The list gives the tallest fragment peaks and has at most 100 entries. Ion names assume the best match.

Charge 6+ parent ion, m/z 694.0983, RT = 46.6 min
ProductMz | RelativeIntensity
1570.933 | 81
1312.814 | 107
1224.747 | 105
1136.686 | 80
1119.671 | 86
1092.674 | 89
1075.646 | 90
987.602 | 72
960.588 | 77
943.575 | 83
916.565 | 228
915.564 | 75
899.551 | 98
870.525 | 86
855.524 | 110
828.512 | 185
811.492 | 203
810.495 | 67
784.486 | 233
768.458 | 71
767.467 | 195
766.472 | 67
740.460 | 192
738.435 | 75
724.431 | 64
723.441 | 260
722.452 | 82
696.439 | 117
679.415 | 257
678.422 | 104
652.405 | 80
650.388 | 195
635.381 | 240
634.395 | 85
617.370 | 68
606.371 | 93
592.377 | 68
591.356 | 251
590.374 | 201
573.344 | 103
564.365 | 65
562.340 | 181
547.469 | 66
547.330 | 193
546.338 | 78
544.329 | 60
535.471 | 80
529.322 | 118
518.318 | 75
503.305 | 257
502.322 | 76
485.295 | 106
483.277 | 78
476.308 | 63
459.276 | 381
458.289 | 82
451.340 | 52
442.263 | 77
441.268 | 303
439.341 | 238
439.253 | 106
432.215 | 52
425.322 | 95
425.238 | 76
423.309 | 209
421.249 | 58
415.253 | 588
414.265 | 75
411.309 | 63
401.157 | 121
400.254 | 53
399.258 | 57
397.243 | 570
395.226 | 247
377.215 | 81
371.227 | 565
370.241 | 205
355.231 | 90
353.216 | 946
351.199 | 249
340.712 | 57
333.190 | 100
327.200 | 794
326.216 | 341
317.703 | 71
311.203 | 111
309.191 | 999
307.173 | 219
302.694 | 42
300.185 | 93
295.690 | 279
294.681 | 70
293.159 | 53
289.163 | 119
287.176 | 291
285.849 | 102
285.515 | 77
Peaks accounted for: none
Possible peptides: no confident match

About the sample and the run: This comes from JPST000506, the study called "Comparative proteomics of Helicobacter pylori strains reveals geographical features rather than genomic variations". Recorded for this sample: organism: Helicobacter pylori. The peptides result from digestion with trypsin.